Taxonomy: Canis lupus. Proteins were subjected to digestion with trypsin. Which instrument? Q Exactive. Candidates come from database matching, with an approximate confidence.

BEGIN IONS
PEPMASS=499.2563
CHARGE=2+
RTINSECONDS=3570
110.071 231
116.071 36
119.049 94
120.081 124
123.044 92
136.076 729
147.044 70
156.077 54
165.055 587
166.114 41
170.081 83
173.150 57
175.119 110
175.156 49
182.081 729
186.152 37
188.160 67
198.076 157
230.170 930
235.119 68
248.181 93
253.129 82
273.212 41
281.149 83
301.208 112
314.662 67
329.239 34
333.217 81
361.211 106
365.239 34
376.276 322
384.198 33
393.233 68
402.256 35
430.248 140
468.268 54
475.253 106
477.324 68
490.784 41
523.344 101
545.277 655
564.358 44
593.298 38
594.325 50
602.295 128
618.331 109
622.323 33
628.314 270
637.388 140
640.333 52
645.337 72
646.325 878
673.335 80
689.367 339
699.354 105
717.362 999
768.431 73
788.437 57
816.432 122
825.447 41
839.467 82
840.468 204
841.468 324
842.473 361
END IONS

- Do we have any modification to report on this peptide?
  Reportable modification: yes; a TMT 6/10/11-plex tag on the N-terminus.

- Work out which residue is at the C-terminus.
  It is tyrosine (Y).

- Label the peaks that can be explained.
  y1	182.081
y2	281.149
b1	301.208
b2	430.248
b3	545.277
b4	646.325
b5	717.362
b6	816.432
b4-H2O	628.314
b5-H2O	699.354
a1	273.212
a2	402.256
a4	618.331
a5	689.367
a6	788.437
imm. Y	136.076
tag ion	230.170

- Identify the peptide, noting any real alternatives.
  [TMT6plex]-AEDTAVY
How sure: very high, 99%

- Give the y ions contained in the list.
  y1 and y2.

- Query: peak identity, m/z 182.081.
  It is y1 at m/z 182.081: the last residue (Y), charge 1+.

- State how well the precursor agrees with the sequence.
  A theoretical m/z of 499.2556 puts the error at +1.4 ppm.

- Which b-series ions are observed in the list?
  b1, b2, b3, b4, b5 and b6.